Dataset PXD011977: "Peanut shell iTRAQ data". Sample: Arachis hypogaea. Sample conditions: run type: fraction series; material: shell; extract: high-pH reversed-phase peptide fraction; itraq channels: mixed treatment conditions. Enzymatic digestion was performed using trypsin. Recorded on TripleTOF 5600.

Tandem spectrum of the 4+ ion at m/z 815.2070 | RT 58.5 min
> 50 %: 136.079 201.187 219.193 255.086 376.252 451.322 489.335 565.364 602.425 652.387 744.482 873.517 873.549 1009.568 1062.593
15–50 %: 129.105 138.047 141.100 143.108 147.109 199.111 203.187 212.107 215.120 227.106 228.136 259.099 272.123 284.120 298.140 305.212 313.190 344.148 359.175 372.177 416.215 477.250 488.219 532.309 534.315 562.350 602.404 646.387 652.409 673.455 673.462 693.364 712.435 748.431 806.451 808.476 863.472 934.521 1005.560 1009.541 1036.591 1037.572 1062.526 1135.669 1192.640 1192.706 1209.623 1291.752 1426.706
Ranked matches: {"(itraq8)-ALIAAEYVGVQVELAPNFEMGVSNK(itraq8)": "99%"}
Mods: an iTRAQ 8-plex tag on the N-terminus and an iTRAQ 8-plex tag on K25; Cleavages seen: 15 of 24; Precursor neutral mass: 3256.799 Da
Assignments: 451.322 y1, 565.364 y2, 652.387 y3, 808.476 y5, 1426.706 y10, 376.252 b1, 489.335 b2, 602.425 b3, 673.455 b4, 744.482 b5, 873.549 b6, 1036.591 b7, 1135.669 b8, 1192.706 b9, 1291.752 b10, 272.123 int AAE, 359.175 int PNF, 488.219 int PNFE, 305.212 whole tag
Likely also present: (itraq8)-WAMLGAAGFIIPEAFNK(itraq8)/3 at m/z 815.47, with 712.435 y3, 806.451 b4, 863.472 b5, 934.521 b6, 1009.568 y6